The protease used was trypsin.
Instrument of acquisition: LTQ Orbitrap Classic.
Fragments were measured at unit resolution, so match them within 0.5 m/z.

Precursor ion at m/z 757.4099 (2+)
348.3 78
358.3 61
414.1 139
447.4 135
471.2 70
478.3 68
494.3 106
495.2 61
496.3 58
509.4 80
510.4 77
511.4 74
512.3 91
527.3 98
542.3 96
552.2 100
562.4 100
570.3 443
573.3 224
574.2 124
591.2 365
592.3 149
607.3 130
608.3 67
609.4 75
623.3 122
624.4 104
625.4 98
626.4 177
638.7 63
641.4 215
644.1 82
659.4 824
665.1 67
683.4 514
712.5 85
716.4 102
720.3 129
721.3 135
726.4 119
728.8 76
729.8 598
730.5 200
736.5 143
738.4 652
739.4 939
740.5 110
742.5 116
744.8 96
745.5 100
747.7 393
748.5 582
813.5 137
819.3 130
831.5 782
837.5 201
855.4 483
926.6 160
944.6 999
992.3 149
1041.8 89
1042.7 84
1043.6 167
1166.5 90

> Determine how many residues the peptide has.
Its length is 15 residues.

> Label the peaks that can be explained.
ion	m/z
y4	348.3
y5	447.4
y6	562.4
y7	659.4
y9	831.5
y10	944.6
y11	1043.6
b3	358.3
b4	471.2
b5	570.3
b6	683.4
b8	855.4
y7-H2O	641.4
y10-H2O	926.6
b7-H2O	736.5
b8-H2O	837.5
a5	542.3
precursor-H2O²⁺	748.5

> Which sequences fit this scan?
LEDLVIATPDVGGSK
Confidence: very high

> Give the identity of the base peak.
m/z 944.6 corresponds to y10, i.e. the last 10 residues (IATPDVGGSK), charge 1+.